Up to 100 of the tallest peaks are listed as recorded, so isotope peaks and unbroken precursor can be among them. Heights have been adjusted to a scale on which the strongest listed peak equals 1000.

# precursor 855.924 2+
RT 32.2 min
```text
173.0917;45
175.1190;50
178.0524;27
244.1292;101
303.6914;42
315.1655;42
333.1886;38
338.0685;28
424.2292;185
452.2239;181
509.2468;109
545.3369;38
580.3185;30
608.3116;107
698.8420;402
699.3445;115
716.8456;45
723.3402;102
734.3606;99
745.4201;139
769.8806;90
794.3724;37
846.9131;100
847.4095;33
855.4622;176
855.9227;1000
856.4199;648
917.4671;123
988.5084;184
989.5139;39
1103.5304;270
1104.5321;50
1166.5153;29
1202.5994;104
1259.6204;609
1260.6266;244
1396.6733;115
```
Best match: TAAAHGVDAGDAELVASR - very strong, 99%
Monoisotopic mass: 1709.8333 Da
Bond coverage: 12 of 17
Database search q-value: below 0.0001
Protein match: Luciferase family protein (RAM_03290, A0A9R0U642)
Location: 217-234
Species: Amycolatopsis mediterranei
Measured neutral mass: 1709.833 Da
Residues whose order the peaks leave open: T1-A2, G10-D11, A12-E13, L14-V15, A16-S17
Peaks accounted for: 175.1190 -> y(1)+, 333.1886 -> y(3)+, 545.3369 -> y(5)+, 745.4201 -> y(7)+, 917.4671 -> y(9)+, 988.5084 -> y(10)+, 1103.5304 -> y(11)+, 1202.5994 -> y(12)+, 1259.6204 -> y(13)+, 1396.6733 -> y(14)+, 698.8420 -> y(14)++, 734.3606 -> y(15)++, 769.8806 -> y(16)++, 173.0917 -> b(2)+, 244.1292 -> b(3)+, 315.1655 -> b(4)+, 452.2239 -> b(5)+, 509.2468 -> b(6)+, 608.3116 -> b(7)+, 723.3402 -> b(8)+, 794.3724 -> b(9)+, 1166.5153 -> b(13)+, 424.2292 -> a(5)+, 580.3185 -> a(7)+, 846.9131 -> precursor-H2O++, 855.9227 -> precursor++, 699.3445 -> y(14)++ isotope, 847.4095 -> precursor-H2O++ isotope, 856.4199 -> precursor++ isotope, 989.5139 -> y(10)+ isotope, 1104.5321 -> y(11)+ isotope, 1260.6266 -> y(13)+ isotope

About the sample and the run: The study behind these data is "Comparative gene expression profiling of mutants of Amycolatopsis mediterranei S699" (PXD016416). Taxon: Amycolatopsis mediterranei S699. Sample details: material: cells. The digesting enzyme was trypsin. Mass spectrometer: Q Exactive.